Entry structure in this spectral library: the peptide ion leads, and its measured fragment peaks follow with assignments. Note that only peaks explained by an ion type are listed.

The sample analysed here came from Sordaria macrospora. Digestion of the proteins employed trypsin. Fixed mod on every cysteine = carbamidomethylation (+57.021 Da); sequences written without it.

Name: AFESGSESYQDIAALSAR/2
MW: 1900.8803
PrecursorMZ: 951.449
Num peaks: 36
175.119 97 y1
191.118 425 a2
199.071 77 int ES-H2O
217.082 56 int ES
219.113 416 b2
246.156 84 y2
277.117 90 int FE
333.188 390 y3
348.155 107 b3
361.135 25 int ESGS
364.150 23 int FES
417.177 23 b4-H2O
435.189 22 b4
446.272 243 y4
494.188 15 int SYQD
517.309 333 y5
561.229 61 b6-H2O
588.346 511 y6
690.270 39 b7-H2O
701.430 309 y7
708.290 23 b7
777.304 30 b8-H2O
795.312 20 b8
816.456 372 y8
926.510 23 y9-H2O
927.483 52 y9-NH3
940.365 22 b9-H2O
944.515 596 y9
1107.579 653 y10
1194.610 999 y11
1323.653 346 y12
1392.670 18 y13-H2O
1410.687 366 y13
1449.686 31 y14-H2O
1467.708 525 y14
1554.738 485 y15
Posterior probability: 99%

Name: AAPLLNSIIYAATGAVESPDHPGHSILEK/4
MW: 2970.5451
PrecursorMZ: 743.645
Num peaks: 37
207.111 50 int YA-CO
211.144 177 int PL
228.133 55 int LN
235.108 73 int YA
240.134 88 b3
258.145 61 y2-H2O
276.155 64 y2
297.156 59 int LNS-H2O
315.167 84 int LNS
324.228 78 int PLL
389.238 99 y3
438.270 123 int PLLN
466.301 62 b5
525.302 109 int PLLNS
589.355 64 y5
638.388 187 int PLLNSI
763.432 58 b8-NH3
780.459 88 b8
827.910 51 y16-H2O++
880.488 572 y8
893.552 121 b9
913.955 106 y18-H2O++
1017.546 263 y9
1056.602 192 b10
1088.041 95 y21-NH3++
1229.630 400 y11
1316.659 613 y12
1445.689 529 y13
1544.769 554 y14
1615.807 410 y15
1672.826 999 y16
1773.869 640 y17
1844.917 469 y18
1915.950 286 y19
2060.992 281 y20-H2O
2079.019 333 y20
2192.080 133 y21
Posterior probability: 99%

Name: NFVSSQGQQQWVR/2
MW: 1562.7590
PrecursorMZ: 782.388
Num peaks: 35
120.081 92 immonium F
175.119 135 y1
187.108 29 int VS
219.150 17 int FV-CO
234.124 482 a2
245.091 20 b2-NH3
247.144 11 int FV
262.119 393 b2
274.187 76 y2
316.166 23 int FVS-H2O
334.177 10 int FVS
343.176 54 b3-H2O
344.160 57 b3-NH3
361.187 334 b3
430.211 16 b4-H2O
431.193 20 b4-NH3
448.219 24 b4
460.266 115 y3
517.240 11 b5-H2O
571.301 15 y4-NH3
588.327 95 y4
699.354 17 y5-NH3
716.384 115 y5
844.443 71 y6
884.438 43 y7-NH3
901.464 465 y7
1012.494 52 y8-NH3
1029.527 193 y8
1099.526 29 y9-NH3
1116.550 327 y9
1185.579 44 y10-H2O
1186.568 86 y10-NH3
1203.585 999 y10
1284.649 13 y11-H2O
1302.652 298 y11
Posterior probability: 99%

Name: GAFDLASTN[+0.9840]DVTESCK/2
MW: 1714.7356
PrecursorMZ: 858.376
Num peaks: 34
129.066 70 b2
129.102 63 y1-H2O
147.112 50 y1
185.129 29 int LA
201.124 66 int VT
229.119 55 int DL
263.103 280 int FD
276.133 84 b3
300.155 39 int DLA
307.143 94 y2
334.140 63 int AFD
373.150 41 b4-H2O
391.161 273 b4
394.175 238 y3
476.249 129 a5
504.246 118 b5
505.209 56 y4-H2O
523.218 129 y4
547.286 37 a6
557.268 29 b6-H2O
575.282 100 b6
624.265 272 y5
662.317 23 b7
723.334 229 y6
838.361 270 y7
935.379 42 y8-H2O
953.387 525 y8
1054.429 398 y9
1123.451 81 y10-H2O
1141.471 999 y10
1194.493 139 y11-H2O
1212.503 803 y11
1325.598 160 y12
1440.611 75 y13
Posterior probability: 99%